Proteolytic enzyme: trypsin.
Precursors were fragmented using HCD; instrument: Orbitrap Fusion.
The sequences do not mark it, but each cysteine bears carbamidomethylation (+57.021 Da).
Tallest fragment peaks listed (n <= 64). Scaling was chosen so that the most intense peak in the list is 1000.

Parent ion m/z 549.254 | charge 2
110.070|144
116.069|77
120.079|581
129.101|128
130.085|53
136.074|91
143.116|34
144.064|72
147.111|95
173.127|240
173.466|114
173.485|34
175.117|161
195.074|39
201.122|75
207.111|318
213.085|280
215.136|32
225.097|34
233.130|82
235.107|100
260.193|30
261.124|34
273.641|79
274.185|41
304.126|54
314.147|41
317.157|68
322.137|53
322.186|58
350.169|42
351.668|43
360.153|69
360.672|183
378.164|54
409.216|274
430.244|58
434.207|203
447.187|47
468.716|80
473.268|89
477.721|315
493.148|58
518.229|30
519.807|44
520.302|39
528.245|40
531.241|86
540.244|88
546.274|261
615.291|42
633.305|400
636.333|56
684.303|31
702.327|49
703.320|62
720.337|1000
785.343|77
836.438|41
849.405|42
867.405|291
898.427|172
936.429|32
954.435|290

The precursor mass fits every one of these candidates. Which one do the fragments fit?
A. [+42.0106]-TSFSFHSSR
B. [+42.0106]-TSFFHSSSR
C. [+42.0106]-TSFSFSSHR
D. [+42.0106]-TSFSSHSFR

Result: D, [+42.0106]-TSFSSHSFR. b and y ions matched in the spectrum: 11 for A, 9 for B, 11 for C and 15 for D.

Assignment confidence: 0.99
Fragment annotation: 175.117 y1 | 322.186 y2 | 409.216 y3 | 546.274 y4 | 273.641 y4^2 | 633.305 y5 | 317.157 y5^2 | 720.337 y6 | 360.672 y6^2 | 867.405 y7 | 434.207 y7^2 | 954.435 y8 | 477.721 y8^2 | 144.064 b1 | 378.164 b3 | 615.291 y5-H2O | 702.327 y6-H2O | 351.668 y6-H2O^2 | 936.429 y8-H2O | 468.716 y8-H2O^2 | 213.085 b2-H2O | 360.153 b3-H2O | 447.187 b4-H2O | 116.069 a1 | 350.169 a3 | 540.244 prec-H2O^2 | 207.111 internal SF-CO | 225.097 internal SH | 235.107 internal SF | 304.126 internal SFS-H2O | 322.137 internal SFS | 110.070 imm. H | 120.079 imm. F